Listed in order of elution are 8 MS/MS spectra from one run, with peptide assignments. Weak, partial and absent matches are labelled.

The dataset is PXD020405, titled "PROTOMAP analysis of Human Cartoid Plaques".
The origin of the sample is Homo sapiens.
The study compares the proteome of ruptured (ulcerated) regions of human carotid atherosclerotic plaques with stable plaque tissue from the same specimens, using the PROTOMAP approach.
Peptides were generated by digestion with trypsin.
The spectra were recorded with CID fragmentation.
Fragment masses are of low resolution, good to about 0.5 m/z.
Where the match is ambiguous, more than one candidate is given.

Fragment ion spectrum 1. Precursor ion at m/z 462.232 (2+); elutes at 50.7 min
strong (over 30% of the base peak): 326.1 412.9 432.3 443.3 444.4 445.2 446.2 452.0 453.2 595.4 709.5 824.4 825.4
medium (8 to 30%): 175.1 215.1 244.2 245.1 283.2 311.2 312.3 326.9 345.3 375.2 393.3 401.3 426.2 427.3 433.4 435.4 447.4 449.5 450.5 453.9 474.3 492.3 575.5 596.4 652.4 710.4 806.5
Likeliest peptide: VN[Deamidated]GGYSGLR 0.99
From protein: Mannosyl-oligosaccharide 1,2-alpha-mannosidase IA (MAN1A1, P33908)
Position in protein: 581-589
Measured neutral mass: 922.449 Da
Interpreted peaks: 175.1 = y1 | 215.1 = b2 | 244.2 = a3 | 311.2 = b4-H2O | 345.3 = y3 | 412.9 = y8^2 | 432.3 = y4 | 433.4 = y4 isotope | 453.2 = precursor-H2O^2 | 474.3 = b5-H2O | 492.3 = b5 | 595.4 = y5 | 596.4 = y5 isotope | 652.4 = y6 | 709.5 = y7 | 710.4 = y7 isotope | 806.5 = y8-H2O | 824.4 = y8 | 825.4 = y8 isotope

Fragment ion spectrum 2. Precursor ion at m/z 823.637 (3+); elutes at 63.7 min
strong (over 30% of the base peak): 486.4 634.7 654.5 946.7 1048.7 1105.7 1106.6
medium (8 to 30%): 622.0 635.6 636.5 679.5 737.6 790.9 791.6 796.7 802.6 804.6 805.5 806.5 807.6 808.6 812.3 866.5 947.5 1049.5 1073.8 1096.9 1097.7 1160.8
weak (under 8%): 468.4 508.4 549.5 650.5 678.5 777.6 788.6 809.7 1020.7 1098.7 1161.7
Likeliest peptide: C[Carbamidomethyl]VNGM[Oxidation]C[Carbamidomethyl]VC[Carbamidomethyl]DDGYTGE[Methyl]DC[Carbamidomethyl]RDR 0.10; else C[Carbamidomethyl]VNGM[Oxidation]C[Carbamidomethyl]VC[Carbamidomethyl]DDGYTGEDC[Carbamidomethyl]R[Methyl]DR 0.10; else C[Carbamidomethyl]VNGM[Oxidation]C[Carbamidomethyl]VC[Carbamidomethyl]DDGYTGED[Methyl]C[Carbamidomethyl]RDR 0.05; else C[Carbamidomethyl]VNGM[Oxidation]C[Carbamidomethyl]VC[Carbamidomethyl]DDGYTGEDC[Carbamidomethyl]RD[Methyl]R 0.05; else something else 0.70
Same sequence; the site is what is uncertain.
Measured neutral mass: 2467.889 Da
Interpreted peaks (first sequence): 622.0 = y10^2 | 679.5 = y11^2 | 866.5 = y14^2 | 946.7 = y15^2 | 1048.7 = y17^2 | 1105.7 = y18^2

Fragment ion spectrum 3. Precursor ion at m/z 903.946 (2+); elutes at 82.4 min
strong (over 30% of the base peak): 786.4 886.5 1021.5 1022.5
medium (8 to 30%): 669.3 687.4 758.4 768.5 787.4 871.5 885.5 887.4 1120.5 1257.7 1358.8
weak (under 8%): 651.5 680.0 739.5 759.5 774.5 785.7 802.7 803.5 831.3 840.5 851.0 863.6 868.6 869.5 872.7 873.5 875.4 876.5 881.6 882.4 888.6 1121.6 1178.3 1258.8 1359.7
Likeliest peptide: TTFVTHVPC[Propionamide]TSC[Carbamidomethyl]AAIK 0.35; else something else 0.65
Measured neutral mass: 1805.877 Da
Interpreted peaks: 669.3 = b6-H2O | 680.0 = y12^2 | 687.4 = b6 | 758.4 = a7 | 768.5 = b7-H2O | 786.4 = b7 | 787.4 = b7 isotope | 1021.5 = y9 | 1022.5 = y9 isotope | 1120.5 = y10 | 1121.6 = y10 isotope | 1257.7 = y11 | 1258.8 = y11 isotope | 1358.8 = y12 | 1359.7 = y12 isotope

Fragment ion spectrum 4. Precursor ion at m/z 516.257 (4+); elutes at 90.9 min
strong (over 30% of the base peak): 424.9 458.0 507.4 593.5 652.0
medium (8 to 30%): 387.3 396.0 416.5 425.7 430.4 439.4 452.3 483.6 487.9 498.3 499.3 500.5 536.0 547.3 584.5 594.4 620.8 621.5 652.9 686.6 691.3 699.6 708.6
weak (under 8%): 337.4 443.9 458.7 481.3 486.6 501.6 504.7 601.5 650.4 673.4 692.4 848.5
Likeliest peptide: GGSPHSPAWN[Deamidated]GYTPLHIAAK 0.80; else something else 0.20
Measured neutral mass: 2060.999 Da
Interpreted peaks: 396.0 = y11^3 | 439.4 = b9^2 | 458.0 = y12^3 | 487.9 = b10-H2O^2 | 507.4 = y9^2 | 536.0 = y10^2 | 593.5 = y11^2 | 673.4 = b8-H2O | 686.6 = y12^2 | 691.3 = b8 | 692.4 = b8 isotope

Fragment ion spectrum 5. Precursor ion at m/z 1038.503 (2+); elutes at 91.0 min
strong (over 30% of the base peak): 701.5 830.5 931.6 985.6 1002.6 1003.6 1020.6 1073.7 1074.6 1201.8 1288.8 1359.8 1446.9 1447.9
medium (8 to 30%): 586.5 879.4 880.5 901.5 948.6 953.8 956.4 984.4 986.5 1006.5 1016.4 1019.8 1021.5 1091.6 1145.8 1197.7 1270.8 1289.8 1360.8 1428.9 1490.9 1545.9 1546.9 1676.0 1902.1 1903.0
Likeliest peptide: AVE[Methyl]GC[Carbamidomethyl]VSASQAATEDGQLLR 0.85; else something else 0.15
From protein: Talin-1 (TLN1, Q9Y490)
Position in protein: 746-765
Measured neutral mass: 2074.991 Da
Interpreted peaks: 586.5 = y5 | 701.5 = y6 | 830.5 = y7 | 931.6 = y8 | 953.8 = y18^2 | 985.6 = b10-H2O | 1002.6 = y9 | 1073.7 = y10 | 1145.8 = b12 | 1201.8 = y11 | 1270.8 = y12-H2O | 1288.8 = y12 | 1289.8 = y12 isotope | 1359.8 = y13 | 1360.8 = y13 isotope | 1428.9 = y14-H2O | 1446.9 = y14 | 1447.9 = y14 isotope | 1490.9 = b15 | 1545.9 = y15 | 1546.9 = y15 isotope | 1676.0 = b17 | 1902.1 = b19 | 1903.0 = b19 isotope

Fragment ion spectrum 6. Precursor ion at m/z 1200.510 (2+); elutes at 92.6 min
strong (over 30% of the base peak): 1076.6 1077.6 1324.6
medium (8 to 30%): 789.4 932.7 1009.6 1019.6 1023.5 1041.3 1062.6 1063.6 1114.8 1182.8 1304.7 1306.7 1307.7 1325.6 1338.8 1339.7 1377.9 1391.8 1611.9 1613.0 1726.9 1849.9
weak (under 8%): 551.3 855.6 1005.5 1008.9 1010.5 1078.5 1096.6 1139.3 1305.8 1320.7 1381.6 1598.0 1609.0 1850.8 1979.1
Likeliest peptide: ATFGC[Carbamidomethyl]HDGYSLDGPEEIEC[Propionamide]TK 0.70; else something else 0.30
Measured neutral mass: 2399.005 Da
Interpreted peaks: 551.3 = y4 | 789.4 = b7 | 932.7 = y16^2 | 1009.6 = b9 | 1010.5 = b9 isotope | 1019.6 = y8 | 1041.3 = y18^2 | 1076.6 = y9 | 1077.6 = y9 isotope | 1096.6 = b10 | 1114.8 = y19^2 | 1304.7 = y11 | 1305.8 = y11 isotope | 1306.7 = b12-H2O | 1307.7 = b12-H2O isotope | 1324.6 = b12 | 1325.6 = b12 isotope | 1381.6 = b13 | 1391.8 = y12 | 1611.9 = y14 | 1613.0 = y14 isotope | 1726.9 = y15 | 1849.9 = b17 | 1850.8 = b17 isotope

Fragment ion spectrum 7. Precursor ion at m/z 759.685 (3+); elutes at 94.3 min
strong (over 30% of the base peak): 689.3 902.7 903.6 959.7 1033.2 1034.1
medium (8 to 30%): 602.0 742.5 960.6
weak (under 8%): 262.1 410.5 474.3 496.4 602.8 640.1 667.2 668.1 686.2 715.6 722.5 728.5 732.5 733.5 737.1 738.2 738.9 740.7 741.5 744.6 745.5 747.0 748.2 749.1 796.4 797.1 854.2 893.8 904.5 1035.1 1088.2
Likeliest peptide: LVFNPDQEDLDGDGRGDIC[Propionamide]K 0.30; else something else 0.70
Measured neutral mass: 2276.033 Da
Interpreted peaks: 474.3 = b4 | 496.4 = y9^2 | 602.0 = y16^3 or y11-NH3^2 | 686.2 = b6 | 689.3 = y18^3 | 732.5 = y13^2 | 854.2 = y15^2 | 902.7 = y16^2 | 959.7 = y17^2 | 1033.2 = y18^2

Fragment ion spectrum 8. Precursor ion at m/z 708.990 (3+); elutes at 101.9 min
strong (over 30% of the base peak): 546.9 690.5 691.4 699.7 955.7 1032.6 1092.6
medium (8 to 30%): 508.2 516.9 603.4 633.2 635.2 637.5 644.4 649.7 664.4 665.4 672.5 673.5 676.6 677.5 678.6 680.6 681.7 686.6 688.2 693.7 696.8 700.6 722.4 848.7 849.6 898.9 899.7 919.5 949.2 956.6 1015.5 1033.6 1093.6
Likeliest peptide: QAM[Oxidation]SLEENLPC[Carbamidomethyl]ISC[Carbamidomethyl]VSNR with an M+1 precursor 0.75; else something else 0.25
Measured neutral mass: 2123.948 Da (M+1 peak)
Interpreted peaks: 516.9 = b9^2 | 546.9 = y9^2 | 603.4 = y10^2 | 635.2 = y5 | 722.4 = y6 | 919.5 = b8 | 1032.6 = b9 | 1033.6 = b9 isotope | 1092.6 = y9 | 1093.6 = y9 isotope